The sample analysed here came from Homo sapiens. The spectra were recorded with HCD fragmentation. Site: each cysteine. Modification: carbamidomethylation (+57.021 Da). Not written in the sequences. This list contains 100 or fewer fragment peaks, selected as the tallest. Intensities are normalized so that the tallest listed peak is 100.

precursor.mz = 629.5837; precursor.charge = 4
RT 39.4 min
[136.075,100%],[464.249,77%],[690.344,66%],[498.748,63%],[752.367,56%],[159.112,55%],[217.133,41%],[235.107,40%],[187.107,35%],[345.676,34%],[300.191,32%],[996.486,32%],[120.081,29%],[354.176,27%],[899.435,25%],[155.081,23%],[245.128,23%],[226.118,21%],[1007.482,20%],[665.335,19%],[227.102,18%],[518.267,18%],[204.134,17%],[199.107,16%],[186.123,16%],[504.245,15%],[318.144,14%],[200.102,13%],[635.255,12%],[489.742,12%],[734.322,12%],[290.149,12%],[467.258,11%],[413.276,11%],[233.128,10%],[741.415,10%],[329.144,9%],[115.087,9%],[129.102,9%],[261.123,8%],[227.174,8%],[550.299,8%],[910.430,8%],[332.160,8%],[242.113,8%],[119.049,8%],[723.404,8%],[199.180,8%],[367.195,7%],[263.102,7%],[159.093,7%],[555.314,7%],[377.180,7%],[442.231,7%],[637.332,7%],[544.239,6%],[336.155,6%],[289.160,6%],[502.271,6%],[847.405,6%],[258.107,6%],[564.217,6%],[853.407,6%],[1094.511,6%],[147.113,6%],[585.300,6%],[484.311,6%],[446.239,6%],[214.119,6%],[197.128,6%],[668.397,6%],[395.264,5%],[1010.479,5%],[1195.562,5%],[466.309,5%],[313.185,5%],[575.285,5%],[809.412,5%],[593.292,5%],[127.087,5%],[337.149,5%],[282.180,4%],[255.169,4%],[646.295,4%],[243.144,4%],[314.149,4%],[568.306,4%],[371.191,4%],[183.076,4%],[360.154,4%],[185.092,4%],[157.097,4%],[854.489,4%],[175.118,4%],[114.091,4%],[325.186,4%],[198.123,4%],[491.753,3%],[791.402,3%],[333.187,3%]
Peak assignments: 147.113 = y1 +K | 204.134 = y2 +G | 367.195 = y3 +Y | 464.249 = y4 +P | 593.292 = y5 +E | 690.344 = y6 +P | 345.676 = y6 2+ | 853.407 = y7 +Y | 910.430 = y8 +G | 1007.482 = y9 +P | 504.245 = y9 2+ | 1094.511 = y10 +S | 1195.562 = y11 +T | 187.107 = b2 +SV | 300.191 = b3 +L | 413.276 = b4 +L | 484.311 = b5 +A | 741.415 = b7 +QE | 854.489 = b8 +L | 129.102 = y1-H2O | 186.123 = y2-H2O | 446.239 = y4-H2O | 575.285 = y5-H2O | 282.180 = b3-H2O | 395.264 = b4-H2O | 723.404 = b7-H2O | 159.112 = a2 | 242.113 = int SPG | 313.185 = int LAQ | 318.144 = int PGY | 329.144 = int AQE | 354.176 = int PQQ | 371.191 = int QEL | 442.231 = int LAQE | 467.258 = int LPQQ | 544.239 = int PGYPE | 568.306 = int PQQLT | 136.075 = Y immonium
ID: SVLLAQELPQQLTSPGYPEPYGK
Match confidence: 99%
Close rivals: none close
Elemental formula: C115H179N27O36
Theoretical neutral mass: 2514.3006 Da
Mass error: +2.0 ppm
Matched intensity: 48%
Backbone bonds with an ion: 17 of 22
Species: Homo sapiens